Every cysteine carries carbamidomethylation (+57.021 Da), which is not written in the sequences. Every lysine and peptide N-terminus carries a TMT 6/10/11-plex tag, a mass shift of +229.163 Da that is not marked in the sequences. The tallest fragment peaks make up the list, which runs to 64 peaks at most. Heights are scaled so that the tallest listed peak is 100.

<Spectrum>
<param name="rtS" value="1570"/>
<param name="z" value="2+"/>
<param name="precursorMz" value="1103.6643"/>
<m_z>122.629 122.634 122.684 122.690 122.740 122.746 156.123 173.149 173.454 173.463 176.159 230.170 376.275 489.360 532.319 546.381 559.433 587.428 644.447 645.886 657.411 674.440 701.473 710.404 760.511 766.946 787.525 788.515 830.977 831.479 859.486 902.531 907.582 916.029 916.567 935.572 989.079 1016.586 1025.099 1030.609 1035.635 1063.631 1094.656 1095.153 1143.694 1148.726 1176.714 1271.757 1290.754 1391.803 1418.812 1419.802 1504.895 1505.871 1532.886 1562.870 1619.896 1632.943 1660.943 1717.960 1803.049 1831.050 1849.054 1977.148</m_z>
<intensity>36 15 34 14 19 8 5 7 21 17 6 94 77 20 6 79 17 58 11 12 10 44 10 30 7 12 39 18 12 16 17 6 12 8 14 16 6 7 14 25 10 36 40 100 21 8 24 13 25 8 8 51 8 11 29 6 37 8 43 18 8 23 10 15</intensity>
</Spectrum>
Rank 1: KGGSFQLNELQGLK
P(correct): 0.99
Molecular formula: C91[13C]12H171N22[15N]3O27
Matched intensity: 81%
From protein: Lactotransferrin (LTF, P02788)
Residues: 119-132
Organism: Homo sapiens
Neutral mass: 2205.314 Da
Residues whose order the peaks leave open: none
Labelled peaks: 230.170 (intact tag) | 376.275 (y1) | 489.360 (y2) | 546.381 (y3) | 559.433 (a1) | 587.428 (b1) | 644.447 (b2) | 645.886 (b8^2+) | 657.411 (y4-NH3) | 674.440 (y4) | 701.473 (b3) | 710.404 (b9^2+) | 766.946 (b10^2+) | 787.525 (y5) | 830.977 (b11^2+) | 831.479 (b11^2+ M+1) | 859.486 (b12^2+) | 907.582 (a5) | 916.029 (b13^2+) | 916.567 (y6) | 935.572 (b5) | 1030.609 (y7) | 1035.635 (a6) | 1063.631 (b6) | 1094.656 (parent-H2O^2+) | 1095.153 (parent-NH3^2+) | 1143.694 (y8) | 1148.726 (a7) | 1176.714 (b7) | 1271.757 (y9) | 1290.754 (b8) | 1391.803 (a9) | 1418.812 (y10) | 1419.802 (b9) | 1504.895 (a10) | 1532.886 (b10) | 1562.870 (y12) | 1619.896 (y13) | 1632.943 (a11) | 1660.943 (b11) | 1717.960 (b12) | 1803.049 (a13) | 1831.050 (b13)

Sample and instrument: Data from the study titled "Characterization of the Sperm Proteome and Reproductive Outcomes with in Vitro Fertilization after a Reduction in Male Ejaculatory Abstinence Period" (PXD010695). The analysed material came from Homo sapiens. The sample: material: sperm from semen; clinical group: normal. The protein sample was treated with trypsin for digestion. MS2 spectra: HCD, acquired on Orbitrap Fusion.